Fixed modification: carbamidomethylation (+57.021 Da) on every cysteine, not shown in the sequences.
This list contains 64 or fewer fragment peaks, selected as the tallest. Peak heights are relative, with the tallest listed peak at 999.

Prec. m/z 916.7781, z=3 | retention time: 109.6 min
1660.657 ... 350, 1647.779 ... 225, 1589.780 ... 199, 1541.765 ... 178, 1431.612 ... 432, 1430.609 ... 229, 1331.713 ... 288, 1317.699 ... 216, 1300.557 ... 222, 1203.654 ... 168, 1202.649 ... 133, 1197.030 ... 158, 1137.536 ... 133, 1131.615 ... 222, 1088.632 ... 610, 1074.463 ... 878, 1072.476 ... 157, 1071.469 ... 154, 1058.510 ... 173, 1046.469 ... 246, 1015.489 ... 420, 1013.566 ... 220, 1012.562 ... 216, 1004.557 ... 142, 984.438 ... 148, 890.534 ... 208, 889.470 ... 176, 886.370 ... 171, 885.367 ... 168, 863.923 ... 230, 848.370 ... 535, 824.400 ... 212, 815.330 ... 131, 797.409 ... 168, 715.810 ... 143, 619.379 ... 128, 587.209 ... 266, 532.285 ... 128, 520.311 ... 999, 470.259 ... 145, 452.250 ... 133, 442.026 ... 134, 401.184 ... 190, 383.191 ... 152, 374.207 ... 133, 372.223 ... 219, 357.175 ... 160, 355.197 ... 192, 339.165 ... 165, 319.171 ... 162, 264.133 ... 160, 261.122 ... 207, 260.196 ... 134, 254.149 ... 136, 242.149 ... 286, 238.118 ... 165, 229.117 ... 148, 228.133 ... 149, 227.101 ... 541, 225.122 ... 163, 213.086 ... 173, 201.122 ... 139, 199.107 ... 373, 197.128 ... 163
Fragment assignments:
260.196,y2
520.311,y4
619.379,y5
890.534,y8
1088.632,y10
1203.654,y11
1317.699,y13
848.370,b7
1074.463,b9
1300.557,b11
1660.657,b15
1046.469,a9
357.175,PTGT internal
374.207,PYL internal
470.259,PTGTI internal
587.209,PEMGGD internal
Rank 1: YCRPEAAPEPEMGGDPTGTIVPYLK - 90%
Mods: only the fixed ones; Elemental formula: C121H186N30O39S2; Intensity explained: 36%; Bond coverage: 10 of 24; Order taken from the database: Y1-A7, P8-E9, P10-E11, P16-T17, G18-I20, P22-Y23, L24-K25

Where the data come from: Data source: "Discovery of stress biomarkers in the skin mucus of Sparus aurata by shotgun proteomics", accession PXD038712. The specimen is from Sparus aurata. Sample conditions: material: skin mucus; treatment: hypoxia. Proteolysis was carried out with trypsin. Tandem mass spectra were obtained on Q Exactive.